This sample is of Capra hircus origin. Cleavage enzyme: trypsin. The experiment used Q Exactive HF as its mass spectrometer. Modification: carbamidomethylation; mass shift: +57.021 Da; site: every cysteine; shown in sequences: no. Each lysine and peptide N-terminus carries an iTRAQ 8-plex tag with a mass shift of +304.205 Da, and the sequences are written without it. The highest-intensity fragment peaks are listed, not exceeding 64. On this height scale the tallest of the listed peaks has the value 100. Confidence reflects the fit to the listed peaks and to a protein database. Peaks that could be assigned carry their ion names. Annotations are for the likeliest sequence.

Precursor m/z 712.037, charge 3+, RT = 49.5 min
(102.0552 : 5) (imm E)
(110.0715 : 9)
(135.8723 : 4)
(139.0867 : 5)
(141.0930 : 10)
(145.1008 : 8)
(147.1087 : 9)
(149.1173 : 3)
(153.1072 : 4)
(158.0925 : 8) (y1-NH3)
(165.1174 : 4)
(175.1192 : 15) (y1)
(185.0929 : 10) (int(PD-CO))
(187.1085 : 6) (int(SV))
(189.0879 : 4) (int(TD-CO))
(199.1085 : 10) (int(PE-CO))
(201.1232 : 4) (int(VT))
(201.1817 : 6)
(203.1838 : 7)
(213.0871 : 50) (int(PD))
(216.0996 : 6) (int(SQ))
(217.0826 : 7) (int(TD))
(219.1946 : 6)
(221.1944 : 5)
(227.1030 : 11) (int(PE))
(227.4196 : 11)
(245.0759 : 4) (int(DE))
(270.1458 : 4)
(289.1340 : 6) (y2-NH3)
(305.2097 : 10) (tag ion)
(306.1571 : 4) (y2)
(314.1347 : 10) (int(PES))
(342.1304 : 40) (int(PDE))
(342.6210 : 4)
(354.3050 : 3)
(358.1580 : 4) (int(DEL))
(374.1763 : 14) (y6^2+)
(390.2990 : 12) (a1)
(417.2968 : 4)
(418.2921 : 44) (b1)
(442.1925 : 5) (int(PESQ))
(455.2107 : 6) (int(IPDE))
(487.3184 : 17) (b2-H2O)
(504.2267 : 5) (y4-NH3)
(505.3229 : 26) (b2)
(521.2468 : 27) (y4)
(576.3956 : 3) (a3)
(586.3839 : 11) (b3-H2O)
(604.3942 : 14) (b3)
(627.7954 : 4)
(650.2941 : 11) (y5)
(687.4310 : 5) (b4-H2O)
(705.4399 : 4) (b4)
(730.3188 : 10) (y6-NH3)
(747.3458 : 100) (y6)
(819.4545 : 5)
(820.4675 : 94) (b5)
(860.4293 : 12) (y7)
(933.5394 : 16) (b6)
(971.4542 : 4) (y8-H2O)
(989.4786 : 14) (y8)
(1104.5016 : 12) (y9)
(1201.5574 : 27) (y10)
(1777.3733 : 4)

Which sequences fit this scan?
1. ISVTDIPDELPESQMR	confident